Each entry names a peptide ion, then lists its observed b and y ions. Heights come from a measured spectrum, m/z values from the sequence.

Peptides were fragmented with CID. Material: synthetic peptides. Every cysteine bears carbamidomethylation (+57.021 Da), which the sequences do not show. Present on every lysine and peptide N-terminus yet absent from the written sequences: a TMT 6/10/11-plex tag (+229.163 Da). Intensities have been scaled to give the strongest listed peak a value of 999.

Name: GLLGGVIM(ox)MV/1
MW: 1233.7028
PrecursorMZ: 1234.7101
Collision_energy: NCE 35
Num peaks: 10
400.2757 90 b2
513.3598 220 b3
570.3813 150 b4
627.4027 290 b5
726.4711 829 b6
835.4416 30 y8
839.5552 999 b7
948.5257 20 y9
986.5906 440 b8
1117.6311 589 b9

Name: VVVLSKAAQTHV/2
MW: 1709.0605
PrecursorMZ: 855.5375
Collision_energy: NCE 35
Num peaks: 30
255.1452 20 y2
329.2386 130 b1
356.1928 40 y3
428.3070 130 b2
484.2514 40 y4
527.3754 170 b3
535.8114 20 y8++
542.8784 90 b6++
555.2885 100 y5
578.3969 80 b7++
592.3535 40 y9++
613.9155 110 b8++
626.3256 150 y6
640.4595 230 b4
641.8876 140 y10++
677.9448 420 b9++
691.4219 60 y11++
727.4915 210 b5
728.4686 659 b10++
796.9980 999 b11++
983.5836 80 y7
1070.6156 180 y8
1084.7494 120 b6
1155.7865 90 b7
1183.6996 130 y9
1226.8236 110 b8
1282.7681 100 y10
1354.8822 90 b9
1381.8364 120 y11
1455.9299 80 b10

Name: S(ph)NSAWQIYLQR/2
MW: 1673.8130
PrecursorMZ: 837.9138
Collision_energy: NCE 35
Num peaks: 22
303.1775 60 y2
397.1686 90 b1
416.2616 150 y3
503.7771 90 y7++
539.2957 30 y8++
579.3250 390 y4
582.8116 20 y9++
598.2435 50 b3
639.8331 20 y10++
669.2806 50 b4
692.4090 360 y5
820.4676 999 y6
855.3599 110 b5
983.4185 120 b6
1006.5469 380 y7
1077.5840 190 y8
1096.5026 220 b7
1164.6160 130 y9
1259.5659 80 b8
1278.6589 280 y10
1372.6500 100 b9
1500.7086 140 b10

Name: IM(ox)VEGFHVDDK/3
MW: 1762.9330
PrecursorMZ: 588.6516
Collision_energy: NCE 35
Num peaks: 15
376.2757 296 y1
421.7321 296 y5++
490.2897 37 b2
491.3027 259 y2
523.7770 296 y7++
530.2784 999 b7++
606.3297 851 y3
637.3260 222 b9++
694.8395 185 b10++
705.3980 629 y4
711.3503 74 y10++
718.4007 148 b4
775.4221 74 b5
842.4570 37 y5
922.4905 407 b6

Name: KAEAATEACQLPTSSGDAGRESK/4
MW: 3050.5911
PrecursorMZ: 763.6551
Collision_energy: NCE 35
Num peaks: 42
376.2757 20 y1
394.2575 60 b3++
429.7761 40 b4++
438.7587 230 y6++
463.3078 30 y2
465.2946 50 b5++
474.2458 20 y12+++
515.8185 70 b6++
524.7828 10 y8++
568.2989 30 y9++
580.3398 220 b7++
587.4281 10 b1
592.3503 30 y3
611.8149 40 y10++
615.8583 140 b8++
658.4652 20 b2
662.3387 30 y11++
695.8737 140 b9++
710.8651 999 y12++
732.0251 30 y19+++
748.4515 30 y4
767.4072 10 y13++
787.5078 20 b3
816.4450 300 b11++
822.3974 60 y22+++
831.4365 80 y14++
858.5449 20 b4
876.5101 40 y6
911.4518 140 y15++
929.5820 30 b5
946.9703 110 y16++
1002.5272 20 b15++
1011.4916 50 y17++
1030.6298 30 b6
1062.0155 40 y18++
1088.5514 90 b17++
1097.5341 30 y19++
1133.0526 30 y20++
1159.6724 30 b7
1230.7095 40 b8
1420.7229 10 y12
1631.8827 10 b11

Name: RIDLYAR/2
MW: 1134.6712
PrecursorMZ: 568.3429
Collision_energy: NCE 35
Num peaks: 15
175.1190 90 y1
246.1561 10 y2
364.2368 10 b4++
386.2713 110 b1
409.2194 20 y3
445.7685 70 b5++
481.2870 150 b6++
499.3554 30 b2
522.3035 999 y4
614.3823 829 b3
637.3304 50 y5
727.4664 30 b4
750.4145 140 y6
890.5297 50 b5
961.5668 210 b6

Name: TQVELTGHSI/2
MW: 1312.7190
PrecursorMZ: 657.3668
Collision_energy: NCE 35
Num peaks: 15
356.1928 40 y3
378.6980 30 y7++
413.2143 30 y4
459.2765 20 b2
514.2620 50 y5
548.3034 589 b8++
558.3448 50 b3
591.8195 999 b9++
627.3461 40 y6
687.3875 150 b4
756.3887 10 y7
800.4716 160 b5
901.5192 200 b6
958.5406 340 b7
1095.5996 20 b8

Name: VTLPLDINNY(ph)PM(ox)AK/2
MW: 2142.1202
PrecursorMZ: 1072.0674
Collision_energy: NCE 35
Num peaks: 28
329.2386 100 b1
376.2757 110 y1
430.2863 250 b2
447.3128 60 y2
543.3704 629 b3
640.4232 30 b4
691.4010 280 y4
752.3594 10 y10++
753.5072 150 b5
800.8858 70 y11++
857.4279 20 y12++
868.5341 999 b6
907.9517 20 y13++
934.4307 90 y5
981.6182 270 b7
1048.4736 110 y6
1095.6611 120 b8
1162.5165 180 y7
1209.7041 130 b9
1275.6006 500 y8
1390.6276 110 y9
1452.7338 250 b10
1503.7115 90 y10
1600.7644 470 y11
1696.8219 30 b12
1713.8484 40 y12
1767.8590 50 b13
1814.8961 80 y13

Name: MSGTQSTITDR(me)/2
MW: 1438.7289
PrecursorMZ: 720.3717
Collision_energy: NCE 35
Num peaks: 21
304.1616 140 y2
361.2107 809 b1
405.2092 190 y3
417.7194 50 y7++
448.2427 609 b2
505.2642 290 b3
518.2933 180 y4
540.2700 30 y10++
606.3119 509 b4
619.3409 190 y5
706.3730 999 y6
734.3704 490 b5
821.4025 300 b6
834.4316 220 y7
922.4501 490 b7
935.4792 140 y8
992.5007 569 y9
1035.5342 400 b8
1079.5327 829 y10
1136.5819 130 b9
1251.6089 839 b10